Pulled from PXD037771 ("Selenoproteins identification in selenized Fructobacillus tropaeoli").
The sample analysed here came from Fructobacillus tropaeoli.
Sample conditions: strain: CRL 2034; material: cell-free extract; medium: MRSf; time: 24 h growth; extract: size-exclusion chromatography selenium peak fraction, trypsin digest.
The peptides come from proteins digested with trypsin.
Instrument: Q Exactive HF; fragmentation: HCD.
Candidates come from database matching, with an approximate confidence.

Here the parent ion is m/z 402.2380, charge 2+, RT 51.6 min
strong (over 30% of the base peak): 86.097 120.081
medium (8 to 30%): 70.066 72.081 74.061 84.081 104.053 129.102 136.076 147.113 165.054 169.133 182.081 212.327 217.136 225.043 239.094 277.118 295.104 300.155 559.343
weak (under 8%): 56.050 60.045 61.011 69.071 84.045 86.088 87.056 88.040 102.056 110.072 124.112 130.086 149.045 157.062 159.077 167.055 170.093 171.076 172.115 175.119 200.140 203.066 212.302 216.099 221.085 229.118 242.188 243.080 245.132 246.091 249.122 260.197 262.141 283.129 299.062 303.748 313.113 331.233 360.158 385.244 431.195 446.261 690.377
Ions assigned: Imm-L/I 86.097, a2 217.136, y1-H2O 129.102, Imm-K-NH3 84.081, y1 147.113, internal IDA 300.155, y5 559.343, Imm-M 104.053, internal MIDA 431.195, y3 331.233, y4 446.261, y1-NH3 130.086, y2 260.197, b2 245.132, internal MID 360.158, Imm-D 88.040, y2-H2O 242.188
Proposed peptide: IMIDALK
Probability correct: 0.95
Elemental formula: C36H66N8O10S
Theoretical neutral mass: 802.4623 Da
Error: -1.0 ppm
Bonds covered: 5 of 6
Protein: Ribose-phosphate pyrophosphokinase (prsA, A0A3F3HGJ3)
Protein's organism: Fructobacillus tropaeoli
Peptide ends: one end was not made by the enzyme